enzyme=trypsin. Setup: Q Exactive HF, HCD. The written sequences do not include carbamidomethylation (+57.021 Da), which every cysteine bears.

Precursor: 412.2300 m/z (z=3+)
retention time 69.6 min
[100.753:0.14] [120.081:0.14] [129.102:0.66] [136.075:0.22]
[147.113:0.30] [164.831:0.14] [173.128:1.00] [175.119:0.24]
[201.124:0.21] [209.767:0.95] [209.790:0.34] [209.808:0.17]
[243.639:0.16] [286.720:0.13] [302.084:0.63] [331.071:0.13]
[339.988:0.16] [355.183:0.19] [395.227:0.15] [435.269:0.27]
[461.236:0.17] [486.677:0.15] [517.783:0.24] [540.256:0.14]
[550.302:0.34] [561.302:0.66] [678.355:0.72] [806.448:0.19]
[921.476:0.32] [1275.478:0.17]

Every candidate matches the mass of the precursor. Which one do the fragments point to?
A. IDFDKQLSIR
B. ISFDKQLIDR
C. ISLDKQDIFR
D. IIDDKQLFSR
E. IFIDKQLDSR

C: ISLDKQDIFR.

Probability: 99%
Annotation:
120.081	imm(F)
173.128	a2+
175.119	y1+
201.124	b2+
435.269	y3+
461.236	y7++
517.783	y8++
550.302	y4+
561.302	y9++
678.355	y5+
806.448	y6+
921.476	y7+